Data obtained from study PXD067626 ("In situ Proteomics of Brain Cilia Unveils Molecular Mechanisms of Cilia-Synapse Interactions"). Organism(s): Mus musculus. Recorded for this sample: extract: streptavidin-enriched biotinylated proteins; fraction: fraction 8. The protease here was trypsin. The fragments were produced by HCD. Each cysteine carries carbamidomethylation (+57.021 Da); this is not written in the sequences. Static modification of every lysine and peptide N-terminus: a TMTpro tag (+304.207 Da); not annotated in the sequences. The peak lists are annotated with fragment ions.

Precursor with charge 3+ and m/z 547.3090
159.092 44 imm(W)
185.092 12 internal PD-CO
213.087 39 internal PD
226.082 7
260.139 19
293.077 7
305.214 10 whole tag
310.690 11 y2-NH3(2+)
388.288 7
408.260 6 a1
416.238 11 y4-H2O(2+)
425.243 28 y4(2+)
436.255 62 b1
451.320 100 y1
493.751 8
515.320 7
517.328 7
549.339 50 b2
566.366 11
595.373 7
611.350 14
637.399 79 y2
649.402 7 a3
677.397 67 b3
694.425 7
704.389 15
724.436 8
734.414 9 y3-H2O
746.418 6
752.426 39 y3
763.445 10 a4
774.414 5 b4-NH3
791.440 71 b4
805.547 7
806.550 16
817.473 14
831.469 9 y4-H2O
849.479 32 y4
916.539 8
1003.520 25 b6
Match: MLQNPDWK
How sure: confident, 99%
Other candidates: none in contention
Precursor mass error: +0.2 ppm
Explained intensity: 81%
Backbone bonds with an ion: 7 of 7
Protein's organism: Mus musculus
Measured neutral mass: 1638.905 Da
Specificity: one end was not made by the enzyme
Residues whose order the peaks leave open: none